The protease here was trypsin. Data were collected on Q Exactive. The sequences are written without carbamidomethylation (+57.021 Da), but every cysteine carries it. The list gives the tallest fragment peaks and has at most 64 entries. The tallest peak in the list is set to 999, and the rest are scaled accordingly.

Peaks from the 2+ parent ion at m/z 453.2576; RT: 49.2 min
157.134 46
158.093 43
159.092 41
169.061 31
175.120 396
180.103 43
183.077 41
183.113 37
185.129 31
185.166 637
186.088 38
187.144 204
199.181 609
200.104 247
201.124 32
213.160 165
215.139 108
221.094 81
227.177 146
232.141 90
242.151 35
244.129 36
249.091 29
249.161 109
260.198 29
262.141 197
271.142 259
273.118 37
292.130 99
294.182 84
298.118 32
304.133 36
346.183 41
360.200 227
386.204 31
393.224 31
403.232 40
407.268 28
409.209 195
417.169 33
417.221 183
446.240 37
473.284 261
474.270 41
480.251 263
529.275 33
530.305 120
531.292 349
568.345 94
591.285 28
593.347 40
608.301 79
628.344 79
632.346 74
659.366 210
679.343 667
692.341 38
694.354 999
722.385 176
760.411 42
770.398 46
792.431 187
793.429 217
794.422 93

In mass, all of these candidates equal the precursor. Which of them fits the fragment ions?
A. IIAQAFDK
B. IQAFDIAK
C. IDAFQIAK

Answer: A

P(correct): 99%
Peak labels: 199.181 [a(2)], 227.177 [b(2)], 244.129 [y(2)-H2O], 262.141 [y(2)], 271.142 [AQA internal], 409.209 [y(3)], 480.251 [y(4)], 591.285 [y(5)-NH3], 608.301 [y(5)], 679.343 [y(6)], 792.431 [y(7)]